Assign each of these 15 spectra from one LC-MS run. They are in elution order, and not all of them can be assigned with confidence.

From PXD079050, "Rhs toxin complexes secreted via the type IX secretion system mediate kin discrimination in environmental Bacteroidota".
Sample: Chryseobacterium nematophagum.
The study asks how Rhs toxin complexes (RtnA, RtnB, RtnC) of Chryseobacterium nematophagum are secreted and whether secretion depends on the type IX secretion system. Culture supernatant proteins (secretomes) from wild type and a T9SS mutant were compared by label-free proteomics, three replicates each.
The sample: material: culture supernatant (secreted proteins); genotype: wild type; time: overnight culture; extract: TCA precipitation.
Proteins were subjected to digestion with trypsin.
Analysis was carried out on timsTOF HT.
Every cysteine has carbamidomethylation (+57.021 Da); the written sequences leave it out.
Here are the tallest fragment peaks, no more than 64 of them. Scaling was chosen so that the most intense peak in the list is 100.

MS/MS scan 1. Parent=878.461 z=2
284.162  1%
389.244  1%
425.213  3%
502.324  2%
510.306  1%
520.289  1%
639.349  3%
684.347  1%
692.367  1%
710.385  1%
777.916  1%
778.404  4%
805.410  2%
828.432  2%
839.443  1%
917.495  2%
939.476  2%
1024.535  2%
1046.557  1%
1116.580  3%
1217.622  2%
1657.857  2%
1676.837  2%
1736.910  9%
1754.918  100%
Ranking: unidentified
Part of the spectrum fits: VTHSLTAQGKDDLIEK [z=2] - b4 425.213, y4 502.324, b6 639.349, b7 710.385, y8 917.495

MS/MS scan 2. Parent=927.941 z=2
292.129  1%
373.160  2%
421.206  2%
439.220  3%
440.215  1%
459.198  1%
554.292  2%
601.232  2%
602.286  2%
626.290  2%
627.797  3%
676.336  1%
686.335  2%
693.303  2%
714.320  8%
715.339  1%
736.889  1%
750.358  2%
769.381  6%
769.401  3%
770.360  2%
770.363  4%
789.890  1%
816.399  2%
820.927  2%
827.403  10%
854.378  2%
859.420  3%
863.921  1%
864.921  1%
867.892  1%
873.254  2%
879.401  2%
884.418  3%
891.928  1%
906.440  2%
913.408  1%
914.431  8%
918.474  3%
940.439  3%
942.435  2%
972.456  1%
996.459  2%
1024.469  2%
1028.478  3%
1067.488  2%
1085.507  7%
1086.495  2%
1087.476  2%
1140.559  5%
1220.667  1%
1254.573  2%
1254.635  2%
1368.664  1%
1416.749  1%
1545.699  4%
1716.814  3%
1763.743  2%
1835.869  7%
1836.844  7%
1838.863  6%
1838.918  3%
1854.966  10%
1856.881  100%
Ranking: unassigned
Part of the spectrum fits: HEGYNILSGNPAYKYK [z=2] - b5 601.232, b6 714.320, b7 827.403, b8 914.431, b10 1085.507

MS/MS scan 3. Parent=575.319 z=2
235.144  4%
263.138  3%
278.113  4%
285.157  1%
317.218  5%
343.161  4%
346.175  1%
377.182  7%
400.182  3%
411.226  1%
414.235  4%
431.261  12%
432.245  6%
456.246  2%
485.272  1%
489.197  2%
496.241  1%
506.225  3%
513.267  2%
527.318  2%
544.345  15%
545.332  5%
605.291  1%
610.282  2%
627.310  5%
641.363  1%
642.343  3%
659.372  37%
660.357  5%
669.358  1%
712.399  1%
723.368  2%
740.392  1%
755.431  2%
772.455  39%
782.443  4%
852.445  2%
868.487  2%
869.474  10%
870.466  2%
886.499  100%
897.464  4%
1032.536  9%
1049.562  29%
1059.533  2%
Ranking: no peptide assigned
Part of the spectrum fits: VYNLDINGLK [z=2] - b2 263.138, y3 317.218, b3 377.182, y4 431.261, y5 544.345, b5 605.291, y6 659.372, y7 772.455, y8 886.499, y9 1049.562

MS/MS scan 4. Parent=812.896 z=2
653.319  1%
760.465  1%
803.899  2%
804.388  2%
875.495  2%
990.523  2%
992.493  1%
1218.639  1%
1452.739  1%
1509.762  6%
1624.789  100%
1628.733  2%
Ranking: no reliable match
Part of the spectrum fits: NGSFDIDDRISLGSK [z=2] - y7 760.465, y8 875.495, y9 990.523, y11 1218.639, y13 1452.739, y14 1509.762

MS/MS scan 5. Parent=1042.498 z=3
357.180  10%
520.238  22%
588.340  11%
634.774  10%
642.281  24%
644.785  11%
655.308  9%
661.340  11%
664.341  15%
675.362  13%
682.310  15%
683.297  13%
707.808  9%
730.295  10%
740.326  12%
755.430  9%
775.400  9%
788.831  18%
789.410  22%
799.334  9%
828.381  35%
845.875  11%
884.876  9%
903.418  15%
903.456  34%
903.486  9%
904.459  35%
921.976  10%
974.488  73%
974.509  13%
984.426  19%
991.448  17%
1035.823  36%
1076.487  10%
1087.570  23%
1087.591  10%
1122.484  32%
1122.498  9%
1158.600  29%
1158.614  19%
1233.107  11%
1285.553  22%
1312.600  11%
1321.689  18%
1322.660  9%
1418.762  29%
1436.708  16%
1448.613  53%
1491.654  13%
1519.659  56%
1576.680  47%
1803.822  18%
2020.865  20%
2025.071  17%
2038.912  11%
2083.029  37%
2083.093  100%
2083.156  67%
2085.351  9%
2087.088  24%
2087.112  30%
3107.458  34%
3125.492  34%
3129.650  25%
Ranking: none found
Part of the spectrum fits: GNGQEDKVYMYYAGLNYALANNSEQAIK [z=3] - y7 789.410, b8 828.381, y8 903.456, y9 974.488, b9 991.448, y10 1087.570, b10 1122.484, y11 1158.614, b11 1285.553, b12 1448.613, b13 1519.659, b14 1576.680

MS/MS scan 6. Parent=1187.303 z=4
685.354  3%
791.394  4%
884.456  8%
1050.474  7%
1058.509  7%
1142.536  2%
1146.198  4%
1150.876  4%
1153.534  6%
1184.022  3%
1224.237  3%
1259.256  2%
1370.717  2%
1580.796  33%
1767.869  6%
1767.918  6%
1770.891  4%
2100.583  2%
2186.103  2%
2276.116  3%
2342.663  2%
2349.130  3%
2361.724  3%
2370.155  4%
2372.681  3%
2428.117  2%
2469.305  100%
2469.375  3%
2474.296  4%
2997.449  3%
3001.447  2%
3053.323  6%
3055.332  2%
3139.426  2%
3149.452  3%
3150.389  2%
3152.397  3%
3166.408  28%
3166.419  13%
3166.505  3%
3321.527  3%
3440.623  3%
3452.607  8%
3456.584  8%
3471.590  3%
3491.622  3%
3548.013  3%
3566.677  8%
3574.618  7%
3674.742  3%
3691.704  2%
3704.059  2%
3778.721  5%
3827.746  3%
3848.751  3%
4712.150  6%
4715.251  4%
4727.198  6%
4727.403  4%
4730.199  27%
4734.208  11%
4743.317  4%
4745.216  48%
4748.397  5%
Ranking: unidentified

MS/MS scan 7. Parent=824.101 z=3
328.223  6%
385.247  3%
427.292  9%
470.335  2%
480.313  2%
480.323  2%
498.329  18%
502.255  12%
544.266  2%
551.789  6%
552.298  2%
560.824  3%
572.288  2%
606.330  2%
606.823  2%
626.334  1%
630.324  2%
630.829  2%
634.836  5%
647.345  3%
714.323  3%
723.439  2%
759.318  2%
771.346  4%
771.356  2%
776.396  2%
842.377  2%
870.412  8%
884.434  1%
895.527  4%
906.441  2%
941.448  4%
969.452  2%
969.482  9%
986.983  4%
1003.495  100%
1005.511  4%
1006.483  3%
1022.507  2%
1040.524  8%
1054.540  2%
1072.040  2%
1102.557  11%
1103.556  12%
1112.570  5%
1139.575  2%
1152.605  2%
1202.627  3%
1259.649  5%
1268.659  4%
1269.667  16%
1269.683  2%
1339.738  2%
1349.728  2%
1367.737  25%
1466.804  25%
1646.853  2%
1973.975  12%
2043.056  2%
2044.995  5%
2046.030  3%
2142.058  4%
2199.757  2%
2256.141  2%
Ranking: unassigned
Part of the spectrum fits: TLIVAPQTAGCVGVVPMQCLQVK [z=3] - b3 328.223, b4 427.292, b5 498.329, b7 723.439, b9 895.527, b11 1112.570, b13 1268.659, b14 1367.737, b15 1466.804

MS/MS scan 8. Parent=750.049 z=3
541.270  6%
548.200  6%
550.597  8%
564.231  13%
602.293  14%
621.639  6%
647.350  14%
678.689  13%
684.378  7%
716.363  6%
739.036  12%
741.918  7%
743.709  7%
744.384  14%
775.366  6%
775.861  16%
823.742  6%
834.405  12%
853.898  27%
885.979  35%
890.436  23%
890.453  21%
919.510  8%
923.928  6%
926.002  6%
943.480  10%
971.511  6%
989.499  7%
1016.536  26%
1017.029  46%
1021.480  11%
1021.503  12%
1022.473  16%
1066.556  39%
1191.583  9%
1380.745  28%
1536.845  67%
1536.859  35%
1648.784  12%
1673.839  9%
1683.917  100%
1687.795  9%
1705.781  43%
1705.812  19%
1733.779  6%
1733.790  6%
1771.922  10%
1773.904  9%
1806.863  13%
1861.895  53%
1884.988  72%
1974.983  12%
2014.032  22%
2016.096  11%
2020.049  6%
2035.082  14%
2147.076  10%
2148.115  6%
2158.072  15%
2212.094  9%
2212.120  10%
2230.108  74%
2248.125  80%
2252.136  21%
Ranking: not identified
Part of the spectrum fits: TNFNSFGVSVKPGLDYFLNK [z=3] - y9 1066.556, y12 1380.745, y14 1536.845, y15 1683.917, y17 1884.988

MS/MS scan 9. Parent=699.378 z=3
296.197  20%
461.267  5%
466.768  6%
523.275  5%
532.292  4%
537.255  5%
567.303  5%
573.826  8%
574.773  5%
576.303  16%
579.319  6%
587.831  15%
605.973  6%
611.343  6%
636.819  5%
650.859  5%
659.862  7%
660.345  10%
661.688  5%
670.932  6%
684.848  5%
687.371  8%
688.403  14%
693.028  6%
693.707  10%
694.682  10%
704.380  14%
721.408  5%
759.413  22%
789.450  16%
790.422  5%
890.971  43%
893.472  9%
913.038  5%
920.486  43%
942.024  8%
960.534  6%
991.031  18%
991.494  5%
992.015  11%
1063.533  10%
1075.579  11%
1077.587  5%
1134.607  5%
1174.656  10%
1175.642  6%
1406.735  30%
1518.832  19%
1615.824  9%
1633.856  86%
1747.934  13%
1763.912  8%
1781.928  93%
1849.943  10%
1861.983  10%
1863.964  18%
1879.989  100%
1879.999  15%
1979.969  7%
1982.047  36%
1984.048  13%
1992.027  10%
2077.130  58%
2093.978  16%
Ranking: not identified
Part of the spectrum fits: LTVFDISGKNVMTQNVTVK [z=3] - b5 576.303, y6 688.403, y7 789.450, y8 920.486, b10 1075.579, b13 1406.735, y14 1518.832, y15 1633.856, y17 1879.999

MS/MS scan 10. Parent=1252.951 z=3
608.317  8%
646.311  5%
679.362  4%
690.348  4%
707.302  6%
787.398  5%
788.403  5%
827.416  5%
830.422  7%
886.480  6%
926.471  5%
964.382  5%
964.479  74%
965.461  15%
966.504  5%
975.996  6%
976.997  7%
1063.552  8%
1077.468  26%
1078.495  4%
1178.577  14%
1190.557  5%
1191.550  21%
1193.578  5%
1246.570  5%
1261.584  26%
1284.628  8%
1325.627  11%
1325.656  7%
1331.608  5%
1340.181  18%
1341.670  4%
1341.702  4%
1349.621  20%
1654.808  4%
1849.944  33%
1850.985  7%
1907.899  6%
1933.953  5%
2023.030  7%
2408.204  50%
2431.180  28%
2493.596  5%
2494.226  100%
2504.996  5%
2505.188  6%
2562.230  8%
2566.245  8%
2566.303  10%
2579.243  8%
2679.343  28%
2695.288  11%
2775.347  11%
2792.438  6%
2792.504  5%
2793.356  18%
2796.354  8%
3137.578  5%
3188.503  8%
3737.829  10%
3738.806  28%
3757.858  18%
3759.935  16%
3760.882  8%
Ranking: unknown
Part of the spectrum fits: NGTFEASEQILASPTSTATPVTNLFDVPSTAYNGVR [z=3] - y5 608.317, b7 707.302, y9 964.479, y10 1063.552, y11 1178.577, y12 1325.656, y17 1849.944, y23 2408.204, y27 2792.438

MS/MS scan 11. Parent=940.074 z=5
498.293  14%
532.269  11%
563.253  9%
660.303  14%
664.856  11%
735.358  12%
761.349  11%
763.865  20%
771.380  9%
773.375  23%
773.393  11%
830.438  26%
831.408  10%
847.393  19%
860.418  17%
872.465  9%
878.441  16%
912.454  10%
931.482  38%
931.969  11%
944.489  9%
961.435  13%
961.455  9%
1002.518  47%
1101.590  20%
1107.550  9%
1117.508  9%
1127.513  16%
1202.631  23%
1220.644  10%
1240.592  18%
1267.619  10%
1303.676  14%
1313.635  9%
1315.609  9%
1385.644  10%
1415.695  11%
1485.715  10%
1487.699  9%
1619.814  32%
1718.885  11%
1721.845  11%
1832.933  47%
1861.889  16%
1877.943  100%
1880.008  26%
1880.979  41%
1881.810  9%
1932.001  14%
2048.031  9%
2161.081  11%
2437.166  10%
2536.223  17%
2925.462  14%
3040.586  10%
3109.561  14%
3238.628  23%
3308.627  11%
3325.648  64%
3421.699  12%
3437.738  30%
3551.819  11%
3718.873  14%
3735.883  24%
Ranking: unknown
Part of the spectrum fits: SLNDFTTVATGGAILDER [z=2] - y4 532.269, y8 830.438, y9 931.482, y10 1002.518, y11 1101.590, y12 1202.631

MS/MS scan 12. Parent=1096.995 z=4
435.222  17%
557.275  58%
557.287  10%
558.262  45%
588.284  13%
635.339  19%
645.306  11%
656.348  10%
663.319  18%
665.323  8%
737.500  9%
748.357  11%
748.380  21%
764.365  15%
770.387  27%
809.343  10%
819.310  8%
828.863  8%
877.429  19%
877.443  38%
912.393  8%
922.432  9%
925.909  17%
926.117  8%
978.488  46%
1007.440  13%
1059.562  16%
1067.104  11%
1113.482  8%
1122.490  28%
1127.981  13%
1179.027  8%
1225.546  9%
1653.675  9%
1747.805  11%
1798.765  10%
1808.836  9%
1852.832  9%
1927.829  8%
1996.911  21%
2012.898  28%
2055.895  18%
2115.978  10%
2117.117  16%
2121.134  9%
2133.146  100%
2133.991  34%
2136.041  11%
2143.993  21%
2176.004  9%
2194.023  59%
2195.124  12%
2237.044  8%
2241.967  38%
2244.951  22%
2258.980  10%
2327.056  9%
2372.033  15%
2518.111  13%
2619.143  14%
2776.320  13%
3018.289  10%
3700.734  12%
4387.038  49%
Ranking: no peptide assigned

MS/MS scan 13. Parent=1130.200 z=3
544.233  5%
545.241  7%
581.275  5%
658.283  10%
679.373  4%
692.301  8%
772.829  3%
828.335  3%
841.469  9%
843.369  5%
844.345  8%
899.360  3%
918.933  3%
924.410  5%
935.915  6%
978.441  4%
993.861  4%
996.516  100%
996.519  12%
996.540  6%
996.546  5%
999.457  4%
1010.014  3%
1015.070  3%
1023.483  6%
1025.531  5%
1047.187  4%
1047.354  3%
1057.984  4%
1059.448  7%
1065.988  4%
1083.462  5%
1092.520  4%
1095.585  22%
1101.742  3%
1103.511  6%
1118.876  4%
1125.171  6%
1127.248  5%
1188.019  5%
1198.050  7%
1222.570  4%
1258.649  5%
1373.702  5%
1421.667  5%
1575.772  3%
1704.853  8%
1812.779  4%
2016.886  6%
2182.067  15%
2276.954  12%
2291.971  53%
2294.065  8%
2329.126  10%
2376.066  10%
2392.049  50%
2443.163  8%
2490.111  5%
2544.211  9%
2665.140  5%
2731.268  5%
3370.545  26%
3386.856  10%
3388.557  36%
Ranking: not identified
Part of the spectrum fits: ETQNANWTNFYSNIQGFNYVPGYEYVLR [z=3] - b5 544.233, b6 658.283, y5 679.373, y8 996.516, b9 1059.448, y9 1095.585, y10 1258.649, y18 2182.067, y19 2329.126, b20 2392.049, y20 2443.163, y21 2544.211

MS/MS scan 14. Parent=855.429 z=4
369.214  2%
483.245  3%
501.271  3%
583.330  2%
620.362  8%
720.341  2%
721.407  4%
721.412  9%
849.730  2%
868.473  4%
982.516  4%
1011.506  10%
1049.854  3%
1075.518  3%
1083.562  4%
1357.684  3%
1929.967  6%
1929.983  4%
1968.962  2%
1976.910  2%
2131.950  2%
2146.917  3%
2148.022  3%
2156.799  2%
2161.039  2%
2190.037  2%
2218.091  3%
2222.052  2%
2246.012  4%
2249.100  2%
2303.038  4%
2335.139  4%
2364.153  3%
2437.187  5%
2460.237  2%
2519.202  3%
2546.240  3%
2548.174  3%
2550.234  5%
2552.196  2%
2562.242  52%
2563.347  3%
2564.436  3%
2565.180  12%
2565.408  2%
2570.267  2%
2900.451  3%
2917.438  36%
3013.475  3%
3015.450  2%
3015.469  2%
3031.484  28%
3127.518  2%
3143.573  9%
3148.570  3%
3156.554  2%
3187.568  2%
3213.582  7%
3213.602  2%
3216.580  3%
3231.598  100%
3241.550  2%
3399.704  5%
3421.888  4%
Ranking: none found
Part of the spectrum fits: SVSLNPVNFDKTFSFDHQTGITNFTSSVSLK [z=4] - b5 501.271, y6 620.362, y7 721.407, y8 868.473, y9 982.516, y10 1083.562, y18 1968.962, b20 2222.052, b21 2335.139, b23 2550.234, y26 2917.438, y27 3031.484, y29 3231.598

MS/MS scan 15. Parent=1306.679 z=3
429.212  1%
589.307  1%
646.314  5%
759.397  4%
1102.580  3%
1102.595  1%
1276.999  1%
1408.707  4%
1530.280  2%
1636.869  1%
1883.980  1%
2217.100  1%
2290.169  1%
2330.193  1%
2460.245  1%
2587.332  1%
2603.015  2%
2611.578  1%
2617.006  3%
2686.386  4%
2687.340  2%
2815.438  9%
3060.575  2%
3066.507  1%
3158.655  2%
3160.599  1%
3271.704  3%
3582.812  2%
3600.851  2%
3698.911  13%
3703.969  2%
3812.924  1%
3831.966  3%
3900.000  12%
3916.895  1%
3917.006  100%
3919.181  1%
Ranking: unidentified
Part of the spectrum fits: RVLNALQQNIANYEQQFGEIKEVEPFVLGASNVQA [z=3] - y7 646.314, y8 759.397, y11 1102.595, b16 1883.980, b19 2217.100, y21 2290.169, b20 2330.193, b22 2587.332, b23 2686.386, b24 2815.438, b28 3271.704, b32 3600.851